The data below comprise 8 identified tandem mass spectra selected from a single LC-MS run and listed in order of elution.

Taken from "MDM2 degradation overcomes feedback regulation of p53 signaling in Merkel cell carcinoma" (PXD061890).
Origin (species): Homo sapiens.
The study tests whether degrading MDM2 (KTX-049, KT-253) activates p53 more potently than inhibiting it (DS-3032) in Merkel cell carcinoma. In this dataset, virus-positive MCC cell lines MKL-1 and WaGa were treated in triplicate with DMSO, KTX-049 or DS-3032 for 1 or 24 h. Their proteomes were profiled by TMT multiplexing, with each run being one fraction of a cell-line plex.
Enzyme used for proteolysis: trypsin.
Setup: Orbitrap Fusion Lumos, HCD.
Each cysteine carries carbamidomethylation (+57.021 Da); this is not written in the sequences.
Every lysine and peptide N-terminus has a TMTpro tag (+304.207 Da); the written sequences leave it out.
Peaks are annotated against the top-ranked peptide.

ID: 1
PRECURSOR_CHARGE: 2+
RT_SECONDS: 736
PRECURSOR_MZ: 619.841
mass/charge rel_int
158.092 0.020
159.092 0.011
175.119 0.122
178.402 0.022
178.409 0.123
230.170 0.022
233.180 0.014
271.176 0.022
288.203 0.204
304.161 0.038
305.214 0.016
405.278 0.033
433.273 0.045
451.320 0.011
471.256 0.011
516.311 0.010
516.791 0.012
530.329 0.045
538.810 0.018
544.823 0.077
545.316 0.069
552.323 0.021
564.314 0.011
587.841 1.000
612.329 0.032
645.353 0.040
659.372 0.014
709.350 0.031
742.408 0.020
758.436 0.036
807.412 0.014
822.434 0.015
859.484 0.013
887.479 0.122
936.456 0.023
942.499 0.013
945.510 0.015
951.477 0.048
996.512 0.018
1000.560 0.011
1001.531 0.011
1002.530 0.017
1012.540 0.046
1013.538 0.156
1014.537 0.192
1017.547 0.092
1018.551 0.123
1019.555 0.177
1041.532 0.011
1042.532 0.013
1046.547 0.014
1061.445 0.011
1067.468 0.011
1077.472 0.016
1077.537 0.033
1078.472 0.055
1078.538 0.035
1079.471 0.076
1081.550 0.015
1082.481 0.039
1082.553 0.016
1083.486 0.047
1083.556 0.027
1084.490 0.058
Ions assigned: 158.092 y1-NH3; 175.119 y1; 271.176 y2-NH3; 288.203 y2; 305.214 tag ion; 405.278 a1; 433.273 b1; 516.311 b2-CH4SO; 530.329 y4; 587.841 p-CH4SO^2; 645.353 b3-CH4SO; 659.372 y5; 709.350 b3; 742.408 y6-CH4SO; 758.436 b4-CH4SO; 822.434 b4; 887.479 b5-CH4SO; 951.477 b5; 1000.560 b6-CH4SO; 1046.547 b6-H2O
Top hit: QM(ox)ELEIR
Assignment confidence: fairly high

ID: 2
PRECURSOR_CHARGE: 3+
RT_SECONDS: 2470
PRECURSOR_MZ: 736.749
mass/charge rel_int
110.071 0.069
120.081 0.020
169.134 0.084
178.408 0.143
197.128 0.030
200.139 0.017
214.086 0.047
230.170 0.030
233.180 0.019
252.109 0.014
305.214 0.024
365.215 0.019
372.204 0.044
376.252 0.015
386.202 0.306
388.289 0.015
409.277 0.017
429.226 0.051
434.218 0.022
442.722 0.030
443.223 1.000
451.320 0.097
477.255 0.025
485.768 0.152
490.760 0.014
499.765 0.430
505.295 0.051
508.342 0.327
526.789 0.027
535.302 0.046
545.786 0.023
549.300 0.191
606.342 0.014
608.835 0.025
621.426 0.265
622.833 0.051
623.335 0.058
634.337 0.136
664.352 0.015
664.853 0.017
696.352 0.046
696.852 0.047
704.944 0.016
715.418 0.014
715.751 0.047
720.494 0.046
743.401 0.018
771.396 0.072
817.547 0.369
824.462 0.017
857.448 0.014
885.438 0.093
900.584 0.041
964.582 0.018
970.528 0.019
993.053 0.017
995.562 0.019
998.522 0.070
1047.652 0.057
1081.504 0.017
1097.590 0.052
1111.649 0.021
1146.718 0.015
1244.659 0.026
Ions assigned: 110.071 imm H; 120.081 imm F; 169.134 internal PV-CO; 197.128 internal PV; 252.109 internal HN; 305.214 tag ion; 376.252 b1; 386.202 b4^2; 409.277 y5^2; 434.218 b5-H2O^2; 443.223 b5^2; 451.320 y1; 490.760 b6-H2O^2; 499.765 b6^2; 505.295 b2; 508.342 y2; 549.300 b7^2; 606.342 a3; 621.426 y3; 622.833 b8^2; 623.335 b8^2 iso1; 634.337 b3; 696.352 b9^2; 696.852 b9^2 iso1; 715.418 p-CH4SO^3; 720.494 y4; 743.401 a4; 771.396 b4; 817.547 y5; 857.448 a5; 885.438 b5; 900.584 y6-CH4SO; 964.582 y6; 970.528 a6; 998.522 b6; 1047.652 y7-CH4SO; 1097.590 b7; 1111.649 y7; 1146.718 y8-CH4SO; 1244.659 b8
Top hit: AEEHNIVFM(ox)PVIGK
Assignment confidence: high

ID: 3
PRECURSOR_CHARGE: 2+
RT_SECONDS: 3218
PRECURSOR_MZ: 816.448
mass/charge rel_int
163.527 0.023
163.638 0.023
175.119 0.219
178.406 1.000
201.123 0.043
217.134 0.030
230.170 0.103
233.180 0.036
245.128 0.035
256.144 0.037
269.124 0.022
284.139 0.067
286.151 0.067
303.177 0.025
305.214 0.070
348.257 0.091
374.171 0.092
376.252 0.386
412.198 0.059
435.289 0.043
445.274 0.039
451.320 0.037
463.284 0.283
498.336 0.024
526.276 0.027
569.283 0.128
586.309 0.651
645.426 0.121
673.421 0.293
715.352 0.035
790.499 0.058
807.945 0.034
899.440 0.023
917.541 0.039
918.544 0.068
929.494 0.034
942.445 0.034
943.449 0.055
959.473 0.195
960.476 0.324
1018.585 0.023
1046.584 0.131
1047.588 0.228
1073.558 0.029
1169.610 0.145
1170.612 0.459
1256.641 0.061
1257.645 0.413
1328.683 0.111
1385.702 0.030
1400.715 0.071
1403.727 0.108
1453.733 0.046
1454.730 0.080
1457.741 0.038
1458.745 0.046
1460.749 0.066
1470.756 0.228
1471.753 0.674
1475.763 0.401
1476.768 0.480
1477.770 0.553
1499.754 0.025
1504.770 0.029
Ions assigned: 175.119 y1; 286.151 y2-NH3; 303.177 y2; 305.214 tag ion; 348.257 a1; 374.171 internal PFE; 376.252 b1; 412.198 internal PWQ; 435.289 a2; 445.274 b2-H2O; 463.284 b2; 569.283 y4-NH3; 586.309 y4; 645.426 a4; 673.421 b4; 715.352 y5; 917.541 b6; 942.445 y7-NH3; 959.473 y7; 1018.585 a7; 1046.584 b7; 1169.610 y9; 1256.641 y10
Top hit: ASPLPFEPWQR
Assignment confidence: high

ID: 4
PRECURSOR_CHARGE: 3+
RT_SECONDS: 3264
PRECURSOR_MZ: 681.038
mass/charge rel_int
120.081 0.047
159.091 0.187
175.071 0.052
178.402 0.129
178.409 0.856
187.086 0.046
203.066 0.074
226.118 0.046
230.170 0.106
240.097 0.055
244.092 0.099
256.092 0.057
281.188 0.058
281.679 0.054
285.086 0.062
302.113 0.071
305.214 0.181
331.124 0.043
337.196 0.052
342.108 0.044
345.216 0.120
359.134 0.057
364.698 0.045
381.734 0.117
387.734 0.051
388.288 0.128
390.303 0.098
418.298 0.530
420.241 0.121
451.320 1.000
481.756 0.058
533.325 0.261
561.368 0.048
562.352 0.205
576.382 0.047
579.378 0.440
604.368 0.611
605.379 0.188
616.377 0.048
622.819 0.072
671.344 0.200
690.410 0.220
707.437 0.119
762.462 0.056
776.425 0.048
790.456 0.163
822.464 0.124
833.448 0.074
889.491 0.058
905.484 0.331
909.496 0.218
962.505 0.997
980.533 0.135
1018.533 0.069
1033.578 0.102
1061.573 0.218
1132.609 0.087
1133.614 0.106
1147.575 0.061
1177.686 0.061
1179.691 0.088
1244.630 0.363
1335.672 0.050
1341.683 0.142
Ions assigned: 159.091 imm W; 175.071 internal SD-CO; 203.066 internal SD; 244.092 internal DQ; 281.679 y2-NH3^2; 302.113 internal WD; 305.214 tag ion; 331.124 internal SDQ; 359.134 internal WDG; 390.303 a1; 418.298 b1; 451.320 y1; 561.368 y2-H2O; 562.352 y2-NH3; 576.382 a2; 579.378 y2; 690.410 y3-NH3; 707.437 y3; 762.462 a3; 790.456 b3; 822.464 y4; 905.484 b4; 909.496 y5; 962.505 b5; 980.533 y6; 1033.578 a6; 1061.573 b6; 1132.609 b7; 1133.614 b7 iso1
Top hit: LWWDGVASDQQK
Assignment confidence: high

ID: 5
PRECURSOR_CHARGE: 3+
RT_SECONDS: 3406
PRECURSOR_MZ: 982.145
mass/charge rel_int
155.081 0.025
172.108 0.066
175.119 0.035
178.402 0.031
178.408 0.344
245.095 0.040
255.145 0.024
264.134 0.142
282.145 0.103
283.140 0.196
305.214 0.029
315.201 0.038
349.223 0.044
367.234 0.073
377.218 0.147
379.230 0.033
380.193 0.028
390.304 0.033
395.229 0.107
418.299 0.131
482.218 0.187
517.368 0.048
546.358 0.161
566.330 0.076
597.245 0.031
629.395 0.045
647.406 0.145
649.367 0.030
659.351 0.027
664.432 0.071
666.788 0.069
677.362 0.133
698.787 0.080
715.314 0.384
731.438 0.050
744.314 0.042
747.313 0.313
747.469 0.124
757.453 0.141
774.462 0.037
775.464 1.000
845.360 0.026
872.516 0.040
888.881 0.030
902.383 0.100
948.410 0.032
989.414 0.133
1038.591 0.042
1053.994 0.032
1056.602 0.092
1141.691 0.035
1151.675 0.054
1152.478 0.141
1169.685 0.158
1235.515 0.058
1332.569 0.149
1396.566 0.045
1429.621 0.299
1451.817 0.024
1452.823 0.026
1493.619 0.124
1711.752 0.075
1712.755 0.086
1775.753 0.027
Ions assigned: 155.081 internal PG; 175.119 y1; 245.095 internal PM(ox); 264.134 internal PPS-H2O; 282.145 internal PPS; 283.140 internal PGQ; 305.214 tag ion; 380.193 internal PGQP; 390.304 a1; 395.229 internal PPSL; 418.299 b1; 482.218 y3; 546.358 b2; 597.245 y4; 629.395 b3-H2O; 647.406 b3; 666.788 y11-CH4SO^2; 698.787 y11^2; 715.314 y12-CH4SO^2; 744.314 y5; 747.313 y12^2; 747.469 a4; 757.453 b4-H2O; 775.464 b4; 845.360 y6; 872.516 b5; 902.383 y7; 989.414 y8; 1038.591 b7-H2O; 1056.602 b7; 1141.691 a8; 1151.675 b8-H2O; 1152.478 y9; 1169.685 b8; 1235.515 y10-CH4SO; 1332.569 y11-CH4SO; 1396.566 y11; 1429.621 y12-CH4SO; 1451.817 b11; 1452.823 b11 iso1; 1493.619 y12; 1711.752 y15-CH4SO; 1712.755 y15-CH4SO iso1; 1775.753 y15
Top hit: LQTQPPSLPGQPPM(ox)YSGTFDCFR
Assignment confidence: high

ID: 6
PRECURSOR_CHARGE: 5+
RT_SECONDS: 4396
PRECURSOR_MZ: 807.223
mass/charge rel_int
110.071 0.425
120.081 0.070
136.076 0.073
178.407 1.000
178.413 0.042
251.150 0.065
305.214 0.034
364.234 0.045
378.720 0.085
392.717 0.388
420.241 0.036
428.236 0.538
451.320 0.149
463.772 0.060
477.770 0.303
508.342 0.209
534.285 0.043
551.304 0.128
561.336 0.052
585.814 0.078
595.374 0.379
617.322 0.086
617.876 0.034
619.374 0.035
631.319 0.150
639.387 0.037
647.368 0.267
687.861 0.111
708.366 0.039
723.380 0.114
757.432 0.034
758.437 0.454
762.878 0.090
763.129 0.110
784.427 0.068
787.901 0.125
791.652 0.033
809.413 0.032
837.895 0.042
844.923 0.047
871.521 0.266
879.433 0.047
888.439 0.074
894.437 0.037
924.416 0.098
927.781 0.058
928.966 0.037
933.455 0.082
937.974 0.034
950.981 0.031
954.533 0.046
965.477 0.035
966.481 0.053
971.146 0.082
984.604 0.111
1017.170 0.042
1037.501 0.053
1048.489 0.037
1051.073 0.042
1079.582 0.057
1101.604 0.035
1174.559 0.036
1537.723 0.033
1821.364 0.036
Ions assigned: 110.071 imm H; 120.081 imm F; 136.076 imm Y; 251.150 internal LH; 305.214 tag ion; 364.234 internal IHL; 392.717 b4^2; 420.241 b1; 428.236 b5^2; 451.320 y1; 477.770 b6^2; 508.342 y2; 534.285 b2; 551.304 b7^2; 561.336 y7^2; 595.374 y3; 617.876 y8^2; 619.374 a3; 631.319 b8^2; 647.368 b3; 687.861 b9^2; 723.380 b10^2; 758.437 y4; 784.427 b4; 787.901 b11^2; 844.923 b12^2; 871.521 y5; 879.433 b13-H2O^2; 888.439 b13^2; 928.966 b14-H2O^2; 933.455 b23^3; 937.974 b14^2; 954.533 b6; 966.481 b15^2; 971.146 b24^3; 984.604 y6; 1051.073 y16^2; 1079.582 y17^2; 1101.604 b7
Top hit: DNLHAVFCLAENSVGPNATRPDDIHLLYSGK
Assignment confidence: high

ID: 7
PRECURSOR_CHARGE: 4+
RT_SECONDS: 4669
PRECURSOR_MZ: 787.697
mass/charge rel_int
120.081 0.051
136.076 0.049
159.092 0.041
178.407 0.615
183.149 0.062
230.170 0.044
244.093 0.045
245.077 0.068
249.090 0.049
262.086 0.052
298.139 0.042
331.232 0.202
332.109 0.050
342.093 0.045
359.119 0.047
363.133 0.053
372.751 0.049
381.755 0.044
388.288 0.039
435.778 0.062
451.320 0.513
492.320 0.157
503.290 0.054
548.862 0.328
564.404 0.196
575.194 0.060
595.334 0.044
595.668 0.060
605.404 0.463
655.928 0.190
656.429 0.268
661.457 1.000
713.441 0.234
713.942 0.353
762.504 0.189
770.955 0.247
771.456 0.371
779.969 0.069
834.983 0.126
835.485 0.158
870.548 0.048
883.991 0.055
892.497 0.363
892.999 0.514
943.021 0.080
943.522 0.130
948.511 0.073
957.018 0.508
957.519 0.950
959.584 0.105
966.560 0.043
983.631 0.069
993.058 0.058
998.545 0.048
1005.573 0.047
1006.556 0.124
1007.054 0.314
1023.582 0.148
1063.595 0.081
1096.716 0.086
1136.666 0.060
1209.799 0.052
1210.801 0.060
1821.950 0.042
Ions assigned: 244.093 internal DQ; 245.077 internal DE; 249.090 internal M(ox)T; 262.086 internal GGM(ox); 331.232 y3^2; 332.109 internal TDD; 359.119 internal DDQ; 363.133 internal GGM(ox)T; 372.751 y4-H2O^2; 381.755 y4^2; 435.778 b5^2; 451.320 y1; 492.320 b6^2; 503.290 y7-H2O^2; 548.862 b7^2; 564.404 y2; 605.404 b8^2; 655.928 b9^2; 656.429 b9^2 iso1; 661.457 y3; 713.441 b10^2; 713.942 b10^2 iso1; 762.504 y4; 770.955 b11^2; 771.456 b11^2 iso1; 834.983 b12^2; 835.485 b12^2 iso1; 870.548 b5; 883.991 b13-NH3^2; 892.497 b13^2; 892.999 b13^2 iso1; 948.511 b14-NH3^2; 957.018 b14^2; 957.519 b14^2 iso1; 959.584 y7-CH4SO; 966.560 y6; 983.631 b6; 1005.573 y7-H2O; 1006.556 b15^2; 1023.582 y7; 1096.716 b7; 1136.666 y8; 1209.799 b8; 1210.801 b8 iso1
Top hit: RPNVVLLLTDDQDEVLGGM(ox)TPLK
Assignment confidence: high

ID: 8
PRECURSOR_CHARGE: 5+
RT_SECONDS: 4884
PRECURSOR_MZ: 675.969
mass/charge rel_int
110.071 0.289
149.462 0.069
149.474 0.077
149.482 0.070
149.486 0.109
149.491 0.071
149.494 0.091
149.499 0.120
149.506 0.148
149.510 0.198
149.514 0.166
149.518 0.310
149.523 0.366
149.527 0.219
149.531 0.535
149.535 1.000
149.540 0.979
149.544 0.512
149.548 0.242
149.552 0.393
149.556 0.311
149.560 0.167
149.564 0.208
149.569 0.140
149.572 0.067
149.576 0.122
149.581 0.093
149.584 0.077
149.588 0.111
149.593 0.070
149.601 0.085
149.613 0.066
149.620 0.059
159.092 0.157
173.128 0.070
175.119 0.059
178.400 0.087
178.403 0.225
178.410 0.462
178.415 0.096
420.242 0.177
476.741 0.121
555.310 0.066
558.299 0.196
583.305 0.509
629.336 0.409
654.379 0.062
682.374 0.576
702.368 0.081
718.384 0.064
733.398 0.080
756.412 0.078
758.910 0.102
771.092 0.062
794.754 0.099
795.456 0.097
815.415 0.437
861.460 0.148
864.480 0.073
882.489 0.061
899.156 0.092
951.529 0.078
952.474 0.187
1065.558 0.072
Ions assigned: 110.071 imm H; 159.092 imm W; 175.119 y1; 420.242 b1; 476.741 y8^2; 555.310 a2; 558.299 y5; 583.305 b2; 629.336 y6; 654.379 a3; 682.374 b3; 718.384 y18^3; 733.398 b16^3; 771.092 b17^3; 795.456 b4; 815.415 y7; 864.480 b5-H2O; 882.489 b5; 952.474 y8; 1065.558 y9
Top hit: DYVLSLDLHDINREPLIIHWAASPQR
Assignment confidence: high